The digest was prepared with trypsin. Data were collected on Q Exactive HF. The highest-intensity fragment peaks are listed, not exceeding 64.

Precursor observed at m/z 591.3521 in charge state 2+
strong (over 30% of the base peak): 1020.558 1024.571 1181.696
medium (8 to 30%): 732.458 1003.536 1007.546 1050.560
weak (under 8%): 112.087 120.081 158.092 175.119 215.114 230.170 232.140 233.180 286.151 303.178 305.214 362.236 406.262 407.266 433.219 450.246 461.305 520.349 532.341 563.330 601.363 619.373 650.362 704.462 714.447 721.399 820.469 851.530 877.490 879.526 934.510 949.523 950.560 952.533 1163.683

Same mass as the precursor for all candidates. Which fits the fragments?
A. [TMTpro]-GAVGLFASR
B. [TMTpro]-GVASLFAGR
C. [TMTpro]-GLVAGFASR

B, [TMTpro]-GVASLFAGR. b and y ions matched in the spectrum: 5 for A, 15 for B and 3 for C.

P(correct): 0.99
Peaks accounted for:
mz,ion
175.119,y1
232.140,y2
303.178,y3
450.246,y4
563.330,y5
650.362,y6
721.399,y7
820.469,y8
362.236,b1
461.305,b2
532.341,b3
619.373,b4
732.458,b5
879.526,b6
950.560,b7
158.092,y1-NH3
215.114,y2-NH3
286.151,y3-NH3
433.219,y4-NH3
601.363,b4-H2O
714.447,b5-H2O
704.462,a5
851.530,a6
1181.696,p
112.087,imm(R-NH3)
120.081,imm(F)
305.214,whole tag